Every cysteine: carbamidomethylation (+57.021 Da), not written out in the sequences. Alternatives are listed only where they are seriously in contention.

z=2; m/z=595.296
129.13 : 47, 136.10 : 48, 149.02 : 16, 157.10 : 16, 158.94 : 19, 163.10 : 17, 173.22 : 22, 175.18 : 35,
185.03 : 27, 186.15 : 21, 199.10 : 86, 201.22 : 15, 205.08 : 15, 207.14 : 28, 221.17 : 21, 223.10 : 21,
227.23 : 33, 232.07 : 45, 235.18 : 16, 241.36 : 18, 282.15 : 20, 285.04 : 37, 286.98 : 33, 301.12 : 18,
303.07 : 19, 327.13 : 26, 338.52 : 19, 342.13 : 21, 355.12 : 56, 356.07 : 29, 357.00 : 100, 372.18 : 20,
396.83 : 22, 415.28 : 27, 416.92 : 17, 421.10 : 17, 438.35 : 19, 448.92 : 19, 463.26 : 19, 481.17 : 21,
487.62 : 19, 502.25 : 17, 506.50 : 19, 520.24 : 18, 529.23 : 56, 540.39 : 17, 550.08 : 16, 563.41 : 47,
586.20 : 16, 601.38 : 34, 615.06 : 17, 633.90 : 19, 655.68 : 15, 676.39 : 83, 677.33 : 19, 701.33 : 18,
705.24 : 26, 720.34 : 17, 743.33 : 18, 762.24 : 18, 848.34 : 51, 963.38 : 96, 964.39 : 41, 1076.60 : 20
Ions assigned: 175.18 -> y1 | 232.07 -> y2 | 529.23 -> y5 | 676.39 -> y6 | 848.34 -> y8 | 963.38 -> y9 | 1076.60 -> y10 | 227.23 -> b2 | 342.13 -> b3 | 157.10 -> y1-H2O | 199.10 -> a2 | 586.20 -> precursor-H2O^2+ | 677.33 -> y6 iso1 | 964.39 -> y9 iso1
Peptide: ILDGDFPAEGR (99%)
PTMs: none | Elemental formula: C52H80N14O18 | Matched intensity: 34% | Source protein: GntR family transcriptional regulator (MSMEI_3867, I7FFX7) | Position in protein: 24-34 | Observed mass: 1188.577 Da

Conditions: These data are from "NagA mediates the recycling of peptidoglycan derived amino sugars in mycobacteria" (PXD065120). The sample was prepared from Mycolicibacterium smegmatis. Conditions of this sample: material: whole cells; medium: Middlebrook 7H9; time: mid-exponential phase (OD600 0.8); genotype: nagA deletion mutant. Protease for the digest: trypsin. Spectrometer: Orbitrap Fusion. Fragment tolerance: 0.5 m/z.